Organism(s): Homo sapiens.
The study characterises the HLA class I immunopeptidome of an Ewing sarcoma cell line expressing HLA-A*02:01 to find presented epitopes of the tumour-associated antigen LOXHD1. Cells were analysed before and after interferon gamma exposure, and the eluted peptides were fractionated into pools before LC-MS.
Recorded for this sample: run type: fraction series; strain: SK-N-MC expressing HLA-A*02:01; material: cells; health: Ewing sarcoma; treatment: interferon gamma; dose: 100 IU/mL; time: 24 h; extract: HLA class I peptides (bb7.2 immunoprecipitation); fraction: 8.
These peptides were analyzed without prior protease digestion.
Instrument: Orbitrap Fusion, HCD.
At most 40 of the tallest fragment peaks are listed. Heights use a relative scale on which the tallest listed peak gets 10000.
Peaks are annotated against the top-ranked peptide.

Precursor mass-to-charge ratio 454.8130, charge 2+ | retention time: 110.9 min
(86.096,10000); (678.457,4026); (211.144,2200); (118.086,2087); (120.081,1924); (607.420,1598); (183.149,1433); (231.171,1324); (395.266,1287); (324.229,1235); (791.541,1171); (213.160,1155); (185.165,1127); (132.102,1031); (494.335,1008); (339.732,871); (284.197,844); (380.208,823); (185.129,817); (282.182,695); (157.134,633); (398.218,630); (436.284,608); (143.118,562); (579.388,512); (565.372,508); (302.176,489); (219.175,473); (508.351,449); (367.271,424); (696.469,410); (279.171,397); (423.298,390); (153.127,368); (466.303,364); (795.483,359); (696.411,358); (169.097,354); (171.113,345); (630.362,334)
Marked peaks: 118.086 = y1, 231.171 = y2, 696.469 = y7, 213.160 = b2, 284.197 = b3, 494.335 = b5, 607.420 = b6, 678.457 = b7, 791.541 = b8, 185.165 = a2, 157.134 = internal LA-CO, 169.097 = internal AP, 183.149 = internal PL-CO, 185.129 = internal LA, 211.144 = internal PL, 282.182 = internal LAP, 324.229 = internal PLI, 395.266 = internal LAPL, 508.351 = internal PLIAL, 86.096 = Imm-L/I
Likeliest peptide: VLAPLIALV (0.90); alternatively VALLPLAIV (0.05)
Mods: none | Formula: C45H81N9O10 | Precursor mass error: +0.9 ppm | Explained intensity: 74% | Species: Homo sapiens | Observed mass: 907.611 Da | Residues the ladder does not order: V1-L2, P4-L5